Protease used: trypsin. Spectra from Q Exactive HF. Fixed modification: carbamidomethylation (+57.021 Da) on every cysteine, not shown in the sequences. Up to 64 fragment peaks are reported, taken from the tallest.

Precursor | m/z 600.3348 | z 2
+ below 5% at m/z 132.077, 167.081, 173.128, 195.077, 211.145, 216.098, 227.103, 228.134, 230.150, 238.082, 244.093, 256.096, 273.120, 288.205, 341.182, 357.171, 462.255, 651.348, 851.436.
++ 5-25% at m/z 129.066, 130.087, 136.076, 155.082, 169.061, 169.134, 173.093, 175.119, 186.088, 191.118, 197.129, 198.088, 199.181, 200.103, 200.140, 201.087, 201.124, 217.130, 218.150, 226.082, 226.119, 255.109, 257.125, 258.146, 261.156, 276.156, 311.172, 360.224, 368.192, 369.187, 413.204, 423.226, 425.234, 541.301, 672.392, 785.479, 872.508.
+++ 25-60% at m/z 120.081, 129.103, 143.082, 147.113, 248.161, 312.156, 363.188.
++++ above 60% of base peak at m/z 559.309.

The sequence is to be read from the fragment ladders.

Charge 2+ and m/z 600.3348 put the neutral mass of the precursor at 1198.655 Da.

y series from the C-terminal end, starting value H2O + H+ (19.018):
y1 147.113: +128.095 = K
y2 248.161: +101.048 = T
y3 363.188: +115.027 = D
y4 462.255: +99.067 = V
y5 559.309: +97.054 = P
y6 672.392: +113.083 = L/I
y7 785.479: +113.087 = L/I
y8 872.508: +87.029 = S
Delta mass, final y ion to intact peptide (MH+): 327.15 = an unread stretch

b-ion series, N-terminus onward, starting at 1.007 (a proton):
b2 143.082: +142.075 = perhaps A + A
b3 200.103: +57.021 = G

Between the cleavages of b 200.103 and y 872.508, by the precursor mass: 128.06 = Q

That gives <gap 142.075>GQSLLPVDTK; these steps do not settle the rest. Read L as L or I.

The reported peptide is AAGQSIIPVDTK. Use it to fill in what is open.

142.075: AA, 142.074 by calculation
Whole peptide: calculated 1198.656 Da, measured 1198.655.

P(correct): 99%
Fragment annotation:
129.10: y1-H2O
130.09: y1-NH3
143.08: b2
147.11: y1
200.10: b3
230.15: y2-H2O
248.16: y2
255.11: internal-GQS-H2O
257.13: internal-AGQ
273.12: internal-GQS
312.16: internal-PVD
363.19: y3
413.20: internal-PVDT
462.26: y4
541.30: y5-H2O
559.31: y5
672.39: y6
785.48: y7
872.51: y8